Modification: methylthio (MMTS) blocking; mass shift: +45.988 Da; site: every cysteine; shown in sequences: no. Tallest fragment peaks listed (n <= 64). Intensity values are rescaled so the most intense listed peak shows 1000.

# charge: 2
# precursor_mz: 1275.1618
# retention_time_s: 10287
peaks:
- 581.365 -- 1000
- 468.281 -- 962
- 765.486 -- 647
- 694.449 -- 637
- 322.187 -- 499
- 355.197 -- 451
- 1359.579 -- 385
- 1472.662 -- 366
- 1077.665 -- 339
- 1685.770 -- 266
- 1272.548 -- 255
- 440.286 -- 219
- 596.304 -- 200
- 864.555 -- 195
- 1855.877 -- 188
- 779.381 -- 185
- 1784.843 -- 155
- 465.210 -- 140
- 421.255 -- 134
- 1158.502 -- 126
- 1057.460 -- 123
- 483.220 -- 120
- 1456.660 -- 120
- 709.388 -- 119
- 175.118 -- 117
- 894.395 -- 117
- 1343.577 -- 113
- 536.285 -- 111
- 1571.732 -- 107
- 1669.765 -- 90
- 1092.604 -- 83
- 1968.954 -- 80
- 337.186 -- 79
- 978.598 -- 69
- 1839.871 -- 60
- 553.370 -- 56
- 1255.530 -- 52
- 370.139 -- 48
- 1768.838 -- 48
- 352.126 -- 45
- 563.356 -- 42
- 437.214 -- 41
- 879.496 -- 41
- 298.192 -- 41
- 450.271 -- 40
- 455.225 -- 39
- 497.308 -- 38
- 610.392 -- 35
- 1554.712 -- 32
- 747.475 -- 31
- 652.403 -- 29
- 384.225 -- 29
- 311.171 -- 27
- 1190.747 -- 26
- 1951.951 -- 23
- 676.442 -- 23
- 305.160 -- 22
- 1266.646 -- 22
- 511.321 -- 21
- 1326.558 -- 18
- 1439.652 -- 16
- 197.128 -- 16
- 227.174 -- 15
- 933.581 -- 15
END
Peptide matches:
1. [+26.0157]-LGTGLLLAVNVLSNTYDNEDVFR 0.90
Modified residues: an acetaldehyde adduct on the N-terminus; Theoretical neutral mass: 2548.3173 Da; Error: -3.2 ppm; Explained intensity: 82%; Bond coverage: 18 of 22; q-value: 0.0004; Measured neutral mass: 2548.309 Da
Ions assigned:
m/z 175.118: y1
m/z 197.128: b2
m/z 227.174: int(LL)
m/z 305.160: y2-NH3
m/z 322.187: y2
m/z 337.186: b4-H2O
m/z 355.197: b4
m/z 384.225: int(AVNV)
m/z 421.255: y3
m/z 440.286: a5
m/z 450.271: b5-H2O
m/z 468.281: b5
m/z 536.285: y4
m/z 553.370: a6
m/z 563.356: b6-H2O
m/z 581.365: b6
m/z 676.442: b7-H2O
m/z 694.449: b7
m/z 747.475: b8-H2O
m/z 765.486: b8
m/z 864.555: b9
m/z 894.395: y7
m/z 978.598: b10
m/z 1057.460: y8
m/z 1077.665: b11
m/z 1158.502: y9
m/z 1190.747: b12
m/z 1255.530: y10-NH3
m/z 1266.646: p-NH3^2+
m/z 1272.548: y10
m/z 1359.579: y11
m/z 1472.662: y12
m/z 1554.712: y13-NH3
m/z 1571.732: y13
m/z 1685.770: y14
m/z 1784.843: y15
m/z 1855.877: y16
m/z 1951.951: y17-NH3
m/z 1968.954: y17

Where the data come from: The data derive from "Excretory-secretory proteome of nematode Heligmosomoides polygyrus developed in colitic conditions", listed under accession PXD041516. The sample was taken from Heligmosomoides polygyrus bakeri. Experimental condition: material: excretory-secretory products; time: L4 stage (6 days post infection). Digestion of the proteins employed trypsin. Note that the instrument was LTQ Orbitrap Elite.